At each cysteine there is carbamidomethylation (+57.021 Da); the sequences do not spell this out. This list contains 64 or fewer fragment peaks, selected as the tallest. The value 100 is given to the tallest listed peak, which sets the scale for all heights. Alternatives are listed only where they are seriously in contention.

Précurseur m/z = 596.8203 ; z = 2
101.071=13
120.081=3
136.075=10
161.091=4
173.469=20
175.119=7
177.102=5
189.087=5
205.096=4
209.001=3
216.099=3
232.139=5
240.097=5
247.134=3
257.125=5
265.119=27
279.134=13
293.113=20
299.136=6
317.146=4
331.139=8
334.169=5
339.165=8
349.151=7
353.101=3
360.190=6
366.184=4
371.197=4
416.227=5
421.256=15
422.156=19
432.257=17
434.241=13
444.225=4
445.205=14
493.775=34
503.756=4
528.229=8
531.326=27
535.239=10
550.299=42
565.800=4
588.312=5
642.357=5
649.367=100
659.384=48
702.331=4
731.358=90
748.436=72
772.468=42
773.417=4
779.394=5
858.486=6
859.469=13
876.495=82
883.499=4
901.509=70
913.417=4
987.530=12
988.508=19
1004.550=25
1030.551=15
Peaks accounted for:
- 175.119: y1 +R
- 421.256: y3 +FV
- 550.299: y4 +E
- 649.367: y5 +V
- 748.436: y6 +V
- 876.495: y7 +Q
- 1004.550: y8 +Q
- 189.087: b2 +TS
- 317.146: b3 +Q
- 445.205: b4 +Q
- 858.486: y7-H2O
- 859.469: y7-NH3
- 987.530: y8-NH3
- 493.775: y8-H2O++
- 299.136: b3-H2O
- 161.091: a2
- 588.312: precursor-NH3++
- 216.099: SQ internal
- 257.125: QQ internal
- 101.071: imm Q
- 120.081: imm F
Proposed sequence: TSQQVVEFVR, 0.99
Modified residues: none; Calculated monoisotopic mass: 1191.6248 Da; Precursor error: +1.1 ppm; Explained intensity: 45%; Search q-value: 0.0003; Observed mass: 1191.626 Da; Residues whose order the peaks leave open: T1-S2, F8-V9
Another precursor seems to contribute: YEELQVTVGR [z=2] - y2 232.139, b2 293.113, b3 422.156, y4 432.257, y5 531.326, b4 535.239, y6 659.384, y7 772.468, y8 901.509, y9 1030.551

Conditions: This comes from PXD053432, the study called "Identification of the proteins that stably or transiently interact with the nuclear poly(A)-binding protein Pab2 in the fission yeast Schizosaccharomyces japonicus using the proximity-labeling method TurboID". Species: Schizosaccharomyces japonicus. Conditions of this sample: material: vegetative cells; genotype: Pab2-TurboID fusion; treatment: bait: Pab2-TurboID proximity labeling; extract: streptavidin enrichment of biotinylated proteins. Digestion: trypsin. Mass spectrometer: Orbitrap Fusion. Fragmentation method: HCD.